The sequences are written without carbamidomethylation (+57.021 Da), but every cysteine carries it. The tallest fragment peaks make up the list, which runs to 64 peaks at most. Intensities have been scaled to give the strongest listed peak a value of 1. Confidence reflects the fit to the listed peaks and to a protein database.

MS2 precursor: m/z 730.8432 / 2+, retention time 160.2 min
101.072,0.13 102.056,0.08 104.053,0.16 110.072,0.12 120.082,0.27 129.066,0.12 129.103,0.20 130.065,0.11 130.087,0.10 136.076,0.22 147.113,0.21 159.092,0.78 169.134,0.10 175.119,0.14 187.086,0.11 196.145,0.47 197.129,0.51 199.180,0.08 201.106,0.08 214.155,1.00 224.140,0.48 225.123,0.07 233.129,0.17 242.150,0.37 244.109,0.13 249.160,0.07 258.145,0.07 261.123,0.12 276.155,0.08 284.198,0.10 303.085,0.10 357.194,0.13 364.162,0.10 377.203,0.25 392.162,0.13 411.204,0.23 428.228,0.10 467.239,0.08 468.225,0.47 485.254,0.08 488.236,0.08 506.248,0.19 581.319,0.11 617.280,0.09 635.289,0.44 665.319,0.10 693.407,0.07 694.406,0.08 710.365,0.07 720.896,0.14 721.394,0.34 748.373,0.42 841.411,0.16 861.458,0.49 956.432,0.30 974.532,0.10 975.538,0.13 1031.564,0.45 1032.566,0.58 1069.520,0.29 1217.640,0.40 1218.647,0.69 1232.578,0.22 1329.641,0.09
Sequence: MPYLDMYQMLR
Probability: 90%
Mods: none; Calculated mass: 1459.6662 Da; Precursor error: +3.9 ppm; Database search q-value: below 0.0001; Measured neutral mass: 1459.672 Da
Identified fragments:
956.432 → y(7)
1069.520 → y(8)
1232.578 → y(9)
136.076 → Imm-Y
841.411 → y(6)
104.053 → Imm-M
175.119 → y(1)
392.162 → b(3)
101.072 → Imm-Q
665.319 → y(10) 2+
1329.641 → y(10)
201.106 → a(2)
710.365 → y(5)
Probable second peptide in the scan: QLWGLLIEETEK/2 at m/z 729.90, with y(1) 147.113, b(2) 242.150, y(2) 276.155, y(3) 377.203, b(3) 428.228, b(4) 485.254, y(4) 506.248, y(5) 635.289, y(6) 748.373, y(7) 861.458, y(9) 1031.564, y(10) 1217.640

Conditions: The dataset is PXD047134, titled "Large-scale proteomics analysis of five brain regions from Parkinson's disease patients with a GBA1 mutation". Organism(s): Homo sapiens. Sample conditions: material: brain tissue; clinical group: idiopathic Parkinson's disease. The peptides result from digestion with trypsin. Instrument used: Q Exactive HF. Fragmentation used: HCD.